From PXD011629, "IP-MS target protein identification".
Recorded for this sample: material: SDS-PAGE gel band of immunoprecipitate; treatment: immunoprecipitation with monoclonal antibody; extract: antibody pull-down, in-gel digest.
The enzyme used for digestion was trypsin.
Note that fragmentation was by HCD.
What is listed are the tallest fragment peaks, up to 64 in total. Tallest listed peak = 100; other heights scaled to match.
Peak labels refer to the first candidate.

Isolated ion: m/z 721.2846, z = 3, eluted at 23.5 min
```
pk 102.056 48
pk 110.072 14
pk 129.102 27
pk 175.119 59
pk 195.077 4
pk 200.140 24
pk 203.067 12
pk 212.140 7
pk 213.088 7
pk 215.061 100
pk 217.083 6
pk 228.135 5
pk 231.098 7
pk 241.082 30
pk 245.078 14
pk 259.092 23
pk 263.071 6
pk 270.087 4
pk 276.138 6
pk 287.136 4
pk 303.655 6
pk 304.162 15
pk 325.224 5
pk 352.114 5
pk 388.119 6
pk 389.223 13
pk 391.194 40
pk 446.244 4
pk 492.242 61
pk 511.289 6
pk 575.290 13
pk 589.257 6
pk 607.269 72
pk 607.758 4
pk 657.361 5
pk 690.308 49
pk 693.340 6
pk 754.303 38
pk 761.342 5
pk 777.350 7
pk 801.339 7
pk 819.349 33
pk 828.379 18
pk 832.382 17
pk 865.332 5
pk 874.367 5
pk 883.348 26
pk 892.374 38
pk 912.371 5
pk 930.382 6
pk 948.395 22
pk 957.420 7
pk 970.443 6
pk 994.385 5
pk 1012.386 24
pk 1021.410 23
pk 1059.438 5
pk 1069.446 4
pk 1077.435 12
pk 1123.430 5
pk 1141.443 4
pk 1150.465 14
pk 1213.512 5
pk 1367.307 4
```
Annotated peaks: 175.119 is y1 +R, 304.162 is y2 +E, 391.194 is y3 +S, 492.242 is y4 +T, 607.269 is y5 +D, 754.303 is y6 +M[Oxidation], 883.348 is y7 +E, 1012.386 is y8 +E, 1141.443 is y9 +E, 276.138 is b2 +KM[Oxidation], 389.223 is b3 +L, 446.244 is b4 +G, 575.290 is b5 +E, 690.308 is b6 +D, 777.350 is b7 +S, 892.374 is b8 +D, 1021.410 is b9 +E, 1150.465 is b10 +E, 287.136 is y2-NH3, 589.257 is y5-H2O, 819.349 is y7-CH4SO, 865.332 is y7-H2O, 948.395 is y8-CH4SO, 1077.435 is y9-CH4SO, 1123.430 is y9-H2O, 212.140 is b2-CH4SO, 325.224 is b3-CH4SO, 511.289 is b5-CH4SO, 828.379 is b8-CH4SO, 874.367 is b8-H2O, 957.420 is b9-CH4SO, 203.067 is internal-DS, 217.083 is internal-DT, 231.098 is internal-EE-CO, 241.082 is internal-EE-H2O, 245.078 is internal-ED, 259.092 is internal-EE, 263.071 is internal-M[Oxidation]D, 102.056 is E immonium
Ranking: {"KM[Oxidation]LGEDSDEEEEM[Oxidation]DTSER": "almost certain"}
Formula: C82H132N22O42S2
Precursor error: +0.4 ppm
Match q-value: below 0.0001
Organism: Homo sapiens
Order taken from the database: K1-M2